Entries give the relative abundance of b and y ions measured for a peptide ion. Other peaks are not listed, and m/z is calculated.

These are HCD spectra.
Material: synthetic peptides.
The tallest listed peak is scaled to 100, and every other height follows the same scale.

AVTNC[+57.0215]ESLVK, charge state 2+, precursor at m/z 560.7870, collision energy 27
147.113 : 18% <y1>
171.113 : 44% <b2>
246.181 : 8% <y2>
272.160 : 8% <b3>
359.265 : 4% <y3>
368.189 : 3% <y6^2>
386.203 : 2% <b4>
425.210 : 5% <y7^2>
446.297 : 9% <y4>
475.734 : 45% <y8^2>
525.268 : 6% <y9^2>
546.234 : 1% <b5>
575.340 : 10% <y5>
675.277 : 1% <b6>
735.371 : 27% <y6>
762.309 : 1% <b7>
849.413 : 32% <y7>
875.393 : 2% <b8>
950.461 : 100% <y8>
974.461 : 1% <b9>
1049.530 : 1% <y9>

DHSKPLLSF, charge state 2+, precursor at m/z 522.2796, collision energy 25
166.086 : 44% <y1>
253.093 : 61% <b2>
253.118 : 48% <y2>
339.682 : 3% <b6^2>
340.125 : 5% <b3>
366.202 : 6% <y3>
396.224 : 41% <b7^2>
439.740 : 46% <b8^2>
464.766 : 21% <y8^2>
468.220 : 8% <b4>
576.339 : 13% <y5>
678.357 : 18% <b6>
704.434 : 8% <y6>
791.441 : 100% <b7>
791.466 : 100% <y7>

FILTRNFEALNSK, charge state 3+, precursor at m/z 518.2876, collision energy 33
147.113 : 8% <y1>
231.140 : 1% <y4^2>
234.145 : 18% <y2>
261.160 : 16% <b2>
266.658 : 1% <y5^2>
316.200 : 1% <b5^2>
348.188 : 12% <y3>
373.221 : 1% <b6^2>
374.244 : 1% <b3>
404.714 : 1% <y7^2>
446.756 : 1% <b7^2>
461.272 : 4% <y4>
475.292 : 1% <b4>
532.309 : 7% <y5>
539.786 : 2% <y9^2>
546.795 : 1% <b9^2>
590.309 : 18% <y10^2>
631.393 : 1% <b5>
646.852 : 100% <y11^2>
661.352 : 2% <y6>
703.394 : 13% <y12^2>
745.436 : 1% <b6>
808.420 : 1% <y7>
892.504 : 1% <b7>
922.463 : 1% <y8>
1021.547 : 1% <b8>
1078.564 : 1% <y9>
1092.584 : 1% <b9>
1179.612 : 1% <y10>

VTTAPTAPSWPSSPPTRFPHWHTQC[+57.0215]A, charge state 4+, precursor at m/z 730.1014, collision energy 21
201.123 : 16% <b2>
250.086 : 2% <y2>
302.171 : 4% <b3>
373.208 : 12% <b4>
378.144 : 1% <y3>
470.261 : 1% <b5>
479.192 : 1% <y4>
545.593 : 2% <y13^3>
571.309 : 1% <b6>
574.604 : 1% <y14^3>
616.251 : 1% <y5>
635.965 : 33% <y16^3>
642.346 : 4% <b7>
697.992 : 4% <y17^3>
759.353 : 14% <y19^3>
769.359 : 1% <y12^2>
783.032 : 4% <y20^3>
802.330 : 1% <y6>
816.715 : 1% <y21^3>
817.886 : 8% <y13^2>
826.430 : 3% <b9>
849.066 : 100% <y22^3>
861.402 : 4% <y14^2>
872.745 : 11% <y23^3>
904.918 : 6% <y15^2>
906.427 : 6% <y24^3>
940.110 : 1% <y25^3>
943.450 : 1% <b25^3>
953.444 : 32% <y16^2>
1012.510 : 3% <b10>
1046.484 : 1% <y17^2>
1090.000 : 1% <y18^2>
1138.526 : 12% <y19^2>
1174.045 : 1% <y20^2>
1224.569 : 1% <y21^2>
1273.095 : 1% <y22^2>

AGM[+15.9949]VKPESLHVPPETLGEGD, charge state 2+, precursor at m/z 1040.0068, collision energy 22
276.101 : 4% <b3>
375.170 : 11% <b4>
503.265 : 5% <b5>
817.357 : 6% <y8>
851.945 : 9% <b16^2>
852.926 : 4% <y16^2>
880.456 : 10% <b17^2>
914.410 : 100% <y9>
944.977 : 24% <b18^2>
973.488 : 9% <b19^2>
1013.479 : 6% <y10>
1066.535 : 6% <b10>
1165.603 : 86% <b11>
1576.749 : 24% <y15>

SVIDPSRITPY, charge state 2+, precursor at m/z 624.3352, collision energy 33
182.081 : 3% <y1>
187.108 : 29% <b2>
279.134 : 54% <y2>
300.192 : 3% <b3>
380.182 : 3% <y3>
415.219 : 2% <b4>
417.229 : 15% <y7^2>
649.367 : 1% <y5>
736.399 : 3% <y6>
755.405 : 5% <b7>
833.452 : 100% <y7>
868.489 : 4% <b8>
948.479 : 35% <y8>
969.536 : 26% <b9>
1061.563 : 24% <y9>

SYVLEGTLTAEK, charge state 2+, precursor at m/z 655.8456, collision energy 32
147.113 : 17% <y1>
251.103 : 100% <b2>
276.155 : 7% <y2>
347.193 : 17% <y3>
350.171 : 40% <b3>
448.240 : 25% <y4>
561.324 : 8% <y5>
662.372 : 7% <y6>
719.393 : 50% <y7>
848.436 : 54% <y8>
961.520 : 61% <y9>
1060.589 : 25% <y10>

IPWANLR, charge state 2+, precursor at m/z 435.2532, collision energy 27
175.119 : 1% <y1>
211.144 : 3% <b2>
288.203 : 1% <y2>
330.185 : 1% <y5^2>
378.711 : 100% <y6^2>
397.223 : 1% <b3>
402.246 : 2% <y3>
468.261 : 1% <b4>
473.283 : 17% <y4>
582.303 : 1% <b5>
659.362 : 24% <y5>
695.388 : 1% <b6>
756.415 : 11% <y6>

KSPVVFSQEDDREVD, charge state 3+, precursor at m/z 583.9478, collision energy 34
134.045 : 91% <y1>
157.097 : 6% <b3^2>
216.134 : 22% <b2>
233.113 : 10% <y2>
313.187 : 4% <b3>
362.156 : 5% <y3>
412.255 : 25% <b4>
511.324 : 100% <b5>
518.257 : 22% <y4>
633.284 : 64% <y5>
658.392 : 35% <b6>
748.311 : 70% <y6>
759.365 : 31% <b13^2>
873.483 : 8% <b8>
877.353 : 61% <y7>
1005.412 : 13% <y8>
1092.444 : 18% <y9>
1239.512 : 4% <y10>

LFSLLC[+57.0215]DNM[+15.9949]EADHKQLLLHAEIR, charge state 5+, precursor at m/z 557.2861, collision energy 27
261.160 : 38% <b2>
288.203 : 19% <y2>
313.174 : 10% <y5^2>
348.192 : 26% <b3>
453.274 : 25% <y11^3>
461.276 : 15% <b4>
488.283 : 12% <y4>
515.295 : 15% <y13^3>
558.309 : 80% <y14^3>
574.360 : 11% <b5>
607.321 : 20% <y15^3>
625.342 : 22% <y5>
645.335 : 25% <y16^3>
683.678 : 52% <y17^3>
737.021 : 100% <y18^3>
774.716 : 76% <y19^3>

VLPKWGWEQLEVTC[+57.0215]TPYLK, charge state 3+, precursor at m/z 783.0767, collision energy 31
147.113 : 23% <y1>
213.160 : 67% <b2>
260.197 : 16% <y2>
423.260 : 4% <y3>
441.723 : 10% <y7^2>
520.313 : 91% <y4>
562.798 : 10% <b9^2>
619.340 : 3% <b10^2>
621.361 : 28% <y5>
781.391 : 40% <y6>
783.919 : 93% <b13^2>
867.488 : 4% <b7>
882.439 : 100% <y7>
914.459 : 9% <b15^2>
955.461 : 4% <y15^2>
981.507 : 73% <y8>
996.530 : 10% <b8>
1019.509 : 3% <y16^2>
1068.035 : 40% <y17^2>
1110.550 : 55% <y9>
1124.577 : 18% <y18^2>
1124.589 : 18% <b9>
1223.634 : 18% <y10>

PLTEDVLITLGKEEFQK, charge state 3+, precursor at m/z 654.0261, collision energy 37
147.113 : 57% <y1>
211.144 : 83% <b2>
275.171 : 14% <y2>
312.192 : 21% <b3>
422.240 : 32% <y3>
433.224 : 16% <y7^2>
489.766 : 7% <y8^2>
551.282 : 34% <y4>
556.261 : 79% <b5>
655.330 : 58% <b6>
680.325 : 37% <y5>
702.909 : 7% <y12^2>
768.414 : 49% <b7>
808.420 : 20% <y6>
865.441 : 100% <y7>
978.525 : 39% <y8>
1079.573 : 94% <y9>
1192.657 : 44% <y10>
1305.741 : 25% <y11>